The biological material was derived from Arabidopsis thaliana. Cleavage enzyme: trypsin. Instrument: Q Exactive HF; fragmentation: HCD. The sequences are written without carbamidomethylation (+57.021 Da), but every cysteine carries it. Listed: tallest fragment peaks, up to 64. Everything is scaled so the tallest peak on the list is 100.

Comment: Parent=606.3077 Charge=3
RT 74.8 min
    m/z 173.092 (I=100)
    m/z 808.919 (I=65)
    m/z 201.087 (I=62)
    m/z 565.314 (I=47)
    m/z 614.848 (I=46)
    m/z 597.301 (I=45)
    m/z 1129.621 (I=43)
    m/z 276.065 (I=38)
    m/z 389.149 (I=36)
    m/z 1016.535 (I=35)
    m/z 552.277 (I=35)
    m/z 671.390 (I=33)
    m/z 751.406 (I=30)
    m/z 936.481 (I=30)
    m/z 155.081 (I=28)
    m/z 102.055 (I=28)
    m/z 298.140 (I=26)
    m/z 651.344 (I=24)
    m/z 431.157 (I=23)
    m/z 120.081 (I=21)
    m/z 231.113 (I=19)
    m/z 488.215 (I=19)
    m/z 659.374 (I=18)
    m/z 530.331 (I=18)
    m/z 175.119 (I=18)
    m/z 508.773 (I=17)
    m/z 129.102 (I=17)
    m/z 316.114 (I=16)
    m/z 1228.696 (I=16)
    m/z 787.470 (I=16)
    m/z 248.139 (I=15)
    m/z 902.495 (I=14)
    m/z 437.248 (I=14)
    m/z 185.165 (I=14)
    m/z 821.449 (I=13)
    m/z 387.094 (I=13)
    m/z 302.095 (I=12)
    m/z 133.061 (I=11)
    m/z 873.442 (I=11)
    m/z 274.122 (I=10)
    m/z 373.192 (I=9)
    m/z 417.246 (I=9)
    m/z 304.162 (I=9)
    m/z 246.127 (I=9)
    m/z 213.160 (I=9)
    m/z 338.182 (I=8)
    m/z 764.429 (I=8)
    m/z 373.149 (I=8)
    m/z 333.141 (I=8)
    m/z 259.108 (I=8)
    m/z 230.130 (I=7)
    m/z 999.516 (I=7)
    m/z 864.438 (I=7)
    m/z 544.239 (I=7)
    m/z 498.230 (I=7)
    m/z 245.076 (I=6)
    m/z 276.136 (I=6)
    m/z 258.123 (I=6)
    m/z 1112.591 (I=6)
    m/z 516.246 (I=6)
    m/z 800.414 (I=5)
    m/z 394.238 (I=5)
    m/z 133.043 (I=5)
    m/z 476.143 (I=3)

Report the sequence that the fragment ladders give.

In neutral form, the 3+ precursor at m/z 606.3077 has a mass of 1815.901 Da.

The y series is read from the C-terminus and starts from water plus a proton (19.018):
y1 175.119: +156.101 = R
y2 304.162: +129.043 = E
y3 417.246: +113.084 = L/I
y4 530.331: +113.085 = L/I
y5 659.374: +129.043 = E
y6 787.470: +128.096 = K
y7 902.495: +115.025 = D
y8 1016.535: +114.040 = N
y9 1129.621: +113.086 = L/I
y10 1228.696: +99.075 = V
How far from the last y ion to MH+? 588.21 = a gap that this step does not resolve

b series from the N-terminal end, starting value H+ (1.007):
b2 201.087: +200.080 = possibly A + E (order not shown)
b3 316.114: +115.027 = D
b4 476.143: +160.029 = C(+57.02)

From b 476.143, y 1228.696 and the neutral mass: 113.08 = L/I

So far the sequence reads <200.080>DCLVLNDKELLER, with masses in place of the unread parts. Read L as L or I.

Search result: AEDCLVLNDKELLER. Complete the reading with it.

AE accounts for the 200.080 gap (calc. 200.080).
Total: 1815.904 Da calculated, 1815.901 Da from the precursor.

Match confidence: firm, 99%
Peak labels:
m/z 175.119: y1
m/z 304.162: y2
m/z 417.246: y3
m/z 530.331: y4
m/z 659.374: y5
m/z 787.470: y6
m/z 394.238: y6++
m/z 902.495: y7
m/z 1016.535: y8
m/z 508.773: y8++
m/z 1129.621: y9
m/z 565.314: y9++
m/z 1228.696: y10
m/z 614.848: y10++
m/z 671.390: y11++
m/z 751.406: y12++
m/z 808.919: y13++
m/z 873.442: y14++
m/z 201.087: b2
m/z 316.114: b3
m/z 476.143: b4
m/z 999.516: y8-NH3
m/z 1112.591: y9-NH3
m/z 800.414: y13-NH3++
m/z 864.438: y14-H2O++
m/z 173.092: a2
m/z 185.165: int LV-CO
m/z 213.160: int LV
m/z 245.076: int ED
m/z 246.127: int CL-CO
m/z 274.122: int CL
m/z 276.065: int DC
m/z 373.192: int CLV
m/z 389.149: int DCL
m/z 488.215: int DCLV
m/z 102.055: immonium E
m/z 133.043: immonium C(cam)
Probably mixed in: QFDGLVDVYR, charge 2, m/z 606.31; its peaks: b2 276.136, y2 338.182, y3 437.248, y4 552.277, y5 651.344, y6 764.429, y7 821.449, y8 936.481